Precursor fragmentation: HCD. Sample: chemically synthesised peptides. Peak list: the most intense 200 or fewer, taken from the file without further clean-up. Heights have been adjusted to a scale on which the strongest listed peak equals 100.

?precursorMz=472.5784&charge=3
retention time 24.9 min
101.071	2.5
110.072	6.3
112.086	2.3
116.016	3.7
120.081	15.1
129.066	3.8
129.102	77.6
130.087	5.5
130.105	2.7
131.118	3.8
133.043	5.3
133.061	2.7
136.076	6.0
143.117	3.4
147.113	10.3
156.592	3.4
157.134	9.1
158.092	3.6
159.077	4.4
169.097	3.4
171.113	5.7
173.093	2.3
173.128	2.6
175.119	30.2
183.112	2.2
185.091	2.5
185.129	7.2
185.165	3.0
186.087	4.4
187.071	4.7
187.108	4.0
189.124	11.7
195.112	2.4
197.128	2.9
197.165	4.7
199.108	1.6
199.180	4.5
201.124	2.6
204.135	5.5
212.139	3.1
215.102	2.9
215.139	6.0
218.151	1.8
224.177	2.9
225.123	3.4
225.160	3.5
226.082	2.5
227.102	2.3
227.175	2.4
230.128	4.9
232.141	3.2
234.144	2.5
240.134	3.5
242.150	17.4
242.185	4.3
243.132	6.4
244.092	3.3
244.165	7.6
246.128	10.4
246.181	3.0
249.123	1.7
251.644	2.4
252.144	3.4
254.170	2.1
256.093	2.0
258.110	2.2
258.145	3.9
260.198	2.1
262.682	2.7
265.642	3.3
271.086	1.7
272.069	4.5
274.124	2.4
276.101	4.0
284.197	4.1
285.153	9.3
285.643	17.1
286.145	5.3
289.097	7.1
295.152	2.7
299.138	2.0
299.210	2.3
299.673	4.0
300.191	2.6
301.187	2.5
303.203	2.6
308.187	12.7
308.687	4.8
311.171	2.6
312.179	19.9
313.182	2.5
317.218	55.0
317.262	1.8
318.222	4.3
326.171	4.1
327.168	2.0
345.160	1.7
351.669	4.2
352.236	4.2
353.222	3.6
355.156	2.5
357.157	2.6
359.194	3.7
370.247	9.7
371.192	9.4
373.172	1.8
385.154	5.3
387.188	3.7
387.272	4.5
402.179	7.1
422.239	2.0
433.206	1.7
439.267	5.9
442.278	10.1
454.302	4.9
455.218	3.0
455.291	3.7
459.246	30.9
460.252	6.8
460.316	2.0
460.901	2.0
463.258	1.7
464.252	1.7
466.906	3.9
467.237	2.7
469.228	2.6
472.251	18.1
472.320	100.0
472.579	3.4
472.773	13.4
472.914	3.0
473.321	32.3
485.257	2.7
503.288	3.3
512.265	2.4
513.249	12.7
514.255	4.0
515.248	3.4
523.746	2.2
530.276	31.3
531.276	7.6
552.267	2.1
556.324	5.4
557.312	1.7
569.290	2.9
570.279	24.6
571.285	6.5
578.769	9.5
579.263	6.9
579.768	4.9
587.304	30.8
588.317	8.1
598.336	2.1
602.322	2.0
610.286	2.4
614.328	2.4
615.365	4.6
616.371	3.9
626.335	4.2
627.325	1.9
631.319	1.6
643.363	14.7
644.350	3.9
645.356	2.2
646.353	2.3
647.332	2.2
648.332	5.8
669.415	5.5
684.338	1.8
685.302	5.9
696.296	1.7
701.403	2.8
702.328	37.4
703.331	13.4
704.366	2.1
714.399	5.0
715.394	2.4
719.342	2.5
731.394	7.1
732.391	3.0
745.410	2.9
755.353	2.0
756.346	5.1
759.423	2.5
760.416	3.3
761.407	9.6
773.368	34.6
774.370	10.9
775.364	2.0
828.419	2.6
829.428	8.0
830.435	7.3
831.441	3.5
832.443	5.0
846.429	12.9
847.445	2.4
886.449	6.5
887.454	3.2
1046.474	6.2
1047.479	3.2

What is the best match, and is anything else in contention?
KLQC(+57.02)IADQFHR (prob. 99%)

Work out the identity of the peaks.
101.071 [immonium Q]; 110.072 [immonium H]; 112.086 [immonium R-17]; 120.081 [immonium F]; 133.043 [immonium C(cam)]; 156.592 [y2^2]; 157.134 [int IA-28]; 158.092 [y1-17]; 159.077 [int AD-28]; 175.119 [y1]; 185.129 [int IA]; 187.071 [int AD]; 224.177 [b2-18]; 225.160 [b2-17]; 230.128 [y3^2]; 242.150 [int LQ]; 242.185 [b2]; 244.092 [int DQ]; 246.128 [int C(+57.02)I-28]; 265.642 [b4^2]; 274.124 [int C(+57.02)I]; 285.643 [y4-17^2]; 286.145 [y4-17^2 M+1]; 289.097 [int QC(+57.02)]; 295.152 [y2-17]; 312.179 [y2]; 313.182 [y2 M+1]; 345.160 [int C(+57.02)IA]; 351.669 [y5^2]; 352.236 [b3-18]; 353.222 [b3-17]; 370.247 [b3]; 387.188 [y6^2]; 402.179 [int LQC(+57.02)]; 459.246 [y3]; 460.252 [y3 M+1]; 466.906 [parent-17^3]; 467.237 [parent-17^3 M+1]; 472.579 [parent^3]; 472.914 [parent^3 M+1]; 512.265 [b4-18]; 513.249 [b4-17]; 514.255 [b4-17 M+1]; 523.746 [y8^2]; 530.276 [b4]; 531.276 [b4 M+1]; 570.279 [y4-17]; 571.285 [y4-17 M+1]; 578.769 [y9-18^2]; 579.263 [y9-17^2]; 579.768 [y9-17^2 M+1]; 587.304 [y4]; 615.365 [a5]; 616.371 [a5 M+1]; 626.335 [b5-17]; 643.363 [b5]; 685.302 [y5-17]; 702.328 [y5]; 703.331 [y5 M+1]; 714.399 [b6]; 755.353 [y6-18]; 756.346 [y6-17]; 773.368 [y6]; 774.370 [y6 M+1]; 829.428 [b7]; 830.435 [b7 M+1]; 831.441 [b7 M+2]; 886.449 [y7]; 887.454 [y7 M+1]; 1046.474 [y8]; 1047.479 [y8 M+1]